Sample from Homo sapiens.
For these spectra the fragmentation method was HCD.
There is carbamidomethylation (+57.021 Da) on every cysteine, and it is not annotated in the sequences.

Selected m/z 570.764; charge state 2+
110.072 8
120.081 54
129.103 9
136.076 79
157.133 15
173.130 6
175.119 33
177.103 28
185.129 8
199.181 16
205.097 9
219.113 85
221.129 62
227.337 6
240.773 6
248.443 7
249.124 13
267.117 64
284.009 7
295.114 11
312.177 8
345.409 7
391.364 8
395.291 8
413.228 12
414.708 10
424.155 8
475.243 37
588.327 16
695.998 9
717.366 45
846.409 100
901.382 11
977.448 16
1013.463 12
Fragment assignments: 175.119 y1; 312.177 y2; 475.243 y3; 588.327 y4; 717.366 y5; 846.409 y6; 977.448 y7; 295.114 b2; 424.155 b3; 414.708 y6-H2O²⁺; 267.117 a2; 110.072 imm(H); 136.076 imm(Y)
Likeliest peptide: YMEEIYHR
Confidence in the match: firm, 99%
Molecular formula: C51H73N13O15S | Theoretical neutral mass: 1139.5070 Da | Matched intensity: 52% | Bond coverage: 7 of 7 | Source protein: Squalene synthase (FDFT1, P37268) | Organism: Homo sapiens